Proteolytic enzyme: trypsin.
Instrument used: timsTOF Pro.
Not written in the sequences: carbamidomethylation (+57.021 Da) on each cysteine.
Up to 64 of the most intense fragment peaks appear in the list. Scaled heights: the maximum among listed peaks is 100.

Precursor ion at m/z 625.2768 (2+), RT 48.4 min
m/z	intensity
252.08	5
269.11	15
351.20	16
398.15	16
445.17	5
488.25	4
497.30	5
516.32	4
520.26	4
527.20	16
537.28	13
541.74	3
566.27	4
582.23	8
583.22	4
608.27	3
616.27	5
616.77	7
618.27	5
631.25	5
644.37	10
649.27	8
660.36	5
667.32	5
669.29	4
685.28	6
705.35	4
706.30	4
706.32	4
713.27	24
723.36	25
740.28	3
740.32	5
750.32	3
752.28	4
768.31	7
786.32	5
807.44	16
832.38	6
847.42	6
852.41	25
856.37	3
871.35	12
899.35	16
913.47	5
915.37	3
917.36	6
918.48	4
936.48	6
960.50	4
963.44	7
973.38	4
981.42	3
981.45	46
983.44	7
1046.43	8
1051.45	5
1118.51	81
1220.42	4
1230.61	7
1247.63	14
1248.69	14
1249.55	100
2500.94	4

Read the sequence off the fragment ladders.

The precursor's neutral mass is 1248.539 Da, given m/z 625.2768 and charge 2+.

y series from the C-terminal end, starting value H2O + H+ (19.018):
y(n) 351.20: +332.18 = a stretch of undetermined residues
y(n) 537.28: +186.08 = W
y(n) 723.36: +186.08 = W
y(n) 852.41: +129.05 = E
y(n) 981.45: +129.04 = E
y(n) 1118.51: +137.06 = H
Spacing between the final y ion and MH+: 131.04 = M

With a proton (1.007) as the starting point, the b ladder from the N-terminus reads:
b2 269.11: +268.10 = a gap consistent with H + M
b3 398.15: +129.04 = E
b4 527.20: +129.05 = E
b5 713.27: +186.07 = W
b6 899.35: +186.08 = W
b7 1046.43: +147.08 = F
The gap from the last b ion to the whole peptide (MH+, less water) is 185.11, which corresponds to a gap consistent with G + K

Result: MHEEWWF<185.11>, incomplete where a mass is shown.

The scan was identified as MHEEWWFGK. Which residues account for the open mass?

GK weighs 185.116, for the gap of 185.11.
Whole peptide: calculated 1248.539 Da, measured 1248.539.

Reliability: very strong, 99%
Peak assignments:
m/z 351.20: y3
m/z 537.28: y4
m/z 723.36: y5
m/z 852.41: y6
m/z 981.45: y7
m/z 1118.51: y8
m/z 269.11: b2
m/z 398.15: b3
m/z 527.20: b4
m/z 713.27: b5
m/z 899.35: b6
m/z 1046.43: b7
m/z 963.44: y7-H2O
m/z 685.28: a5
m/z 871.35: a6
m/z 616.27: prec-H2O^2
m/z 1249.55: prec
m/z 445.17: int. EEW
m/z 582.23: int. HEEW
m/z 631.25: int. EEWW